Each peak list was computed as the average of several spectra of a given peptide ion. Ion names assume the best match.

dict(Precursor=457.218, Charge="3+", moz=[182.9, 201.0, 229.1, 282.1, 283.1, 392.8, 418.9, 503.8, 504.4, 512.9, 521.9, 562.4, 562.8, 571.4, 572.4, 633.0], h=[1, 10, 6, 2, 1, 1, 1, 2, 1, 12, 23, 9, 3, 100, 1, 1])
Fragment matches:
y8++: 521.9
y9++: 571.4
b2: 229.1
y8-H2O++: 512.9
y9-H2O++: 562.4
a2: 201.0
Peptide: DLVEEHYAEHK (0.90)
PTMs: none | Elemental formula: C60H88N16O21 | Explained intensity: 91% | Bond coverage: 2 of 10 | Protein: Nucleoside diphosphate kinase (ndk1, P49740) | Location: 45-55 | Organism: Schizosaccharomyces pombe | Residues whose order the peaks leave open: D1-L2, E4-K11

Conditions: The specimen is from Schizosaccharomyces pombe. The data were collected using CID fragmentation. Fragments were measured at unit resolution, so match them within 0.5 m/z.